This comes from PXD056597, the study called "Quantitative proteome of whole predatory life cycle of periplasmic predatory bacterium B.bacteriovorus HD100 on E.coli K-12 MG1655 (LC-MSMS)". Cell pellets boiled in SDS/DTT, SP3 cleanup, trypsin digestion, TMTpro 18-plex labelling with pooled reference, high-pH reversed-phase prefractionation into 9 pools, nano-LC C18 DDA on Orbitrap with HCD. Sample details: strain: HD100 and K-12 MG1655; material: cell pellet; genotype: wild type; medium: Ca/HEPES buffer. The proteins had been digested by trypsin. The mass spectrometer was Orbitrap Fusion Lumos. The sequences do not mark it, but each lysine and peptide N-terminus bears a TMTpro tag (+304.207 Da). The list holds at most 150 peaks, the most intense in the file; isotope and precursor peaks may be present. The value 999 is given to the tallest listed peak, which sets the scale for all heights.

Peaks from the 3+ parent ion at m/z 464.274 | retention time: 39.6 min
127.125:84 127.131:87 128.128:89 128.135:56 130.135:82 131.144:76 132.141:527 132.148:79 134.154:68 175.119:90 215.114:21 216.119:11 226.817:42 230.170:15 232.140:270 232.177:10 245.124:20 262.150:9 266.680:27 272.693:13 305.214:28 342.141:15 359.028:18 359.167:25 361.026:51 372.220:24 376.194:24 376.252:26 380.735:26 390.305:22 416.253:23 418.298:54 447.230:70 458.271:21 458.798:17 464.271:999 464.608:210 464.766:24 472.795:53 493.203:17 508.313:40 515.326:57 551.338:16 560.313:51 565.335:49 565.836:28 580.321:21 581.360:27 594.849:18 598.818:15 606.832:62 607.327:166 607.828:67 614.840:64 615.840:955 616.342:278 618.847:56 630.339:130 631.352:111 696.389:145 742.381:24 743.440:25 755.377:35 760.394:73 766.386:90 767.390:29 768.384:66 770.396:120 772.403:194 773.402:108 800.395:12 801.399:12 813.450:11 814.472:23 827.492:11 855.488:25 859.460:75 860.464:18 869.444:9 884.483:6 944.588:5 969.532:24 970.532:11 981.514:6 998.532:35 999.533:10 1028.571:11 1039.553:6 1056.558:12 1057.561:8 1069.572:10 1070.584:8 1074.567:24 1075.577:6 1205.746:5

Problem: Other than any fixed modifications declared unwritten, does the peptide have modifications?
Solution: No reportable modification.

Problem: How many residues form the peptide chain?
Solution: It has 10 residues.

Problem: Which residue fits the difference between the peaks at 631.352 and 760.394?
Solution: The separation is 129.042, consistent with glutamate (E) at residue mass 129.043.

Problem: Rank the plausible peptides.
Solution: {"ARVEALANSR": "99%"}

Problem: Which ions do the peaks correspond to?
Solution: 175.12 (y1 +R) | 262.15 (y2 +S) | 376.19 (y3 +N) | 447.23 (y4 +A) | 560.31 (y5 +L) | 631.35 (y6 +A) | 760.39 (y7 +E) | 859.46 (y8 +V) | 376.25 (b1 +A) | 266.68 (b2(2+) +R) | 380.74 (b4(2+) +VE) | 416.25 (b5(2+) +A) | 944.59 (b6 +L) | 472.80 (b6(2+)) | 508.31 (b7(2+) +A) | 565.34 (b8(2+) +N) | 245.12 (y2-NH3) | 359.17 (y3-NH3) | 215.11 (y4-H2O(2+)) | 742.38 (y7-H2O) | 998.53 (y9-NH3) | 515.33 (b2-NH3) | 743.44 (b4-NH3) | 372.22 (b4-NH3(2+)) | 814.47 (b5-NH3) | 458.27 (precursor-H2O(3+)) | 464.27 (precursor(3+)) | 305.21 (tag ion) | 127.13 (reporter ion) | 127.13 (reporter ion) | 128.13 (reporter ion) | 128.14 (reporter ion) | 130.14 (reporter ion) | 131.14 (reporter ion) | 132.14 (reporter ion) | 132.15 (reporter ion) | 134.15 (reporter ion) | 464.61 (precursor(3+) M+1) | 565.84 (b8(2+) M+1) | 860.46 (y8 M+1) | 999.53 (y9-NH3 M+1)

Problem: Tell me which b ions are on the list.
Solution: b1, b2, b4, b5, b6, b7 and b8.

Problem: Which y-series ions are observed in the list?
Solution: y1, y2, y3, y4, y5, y6, y7 and y8.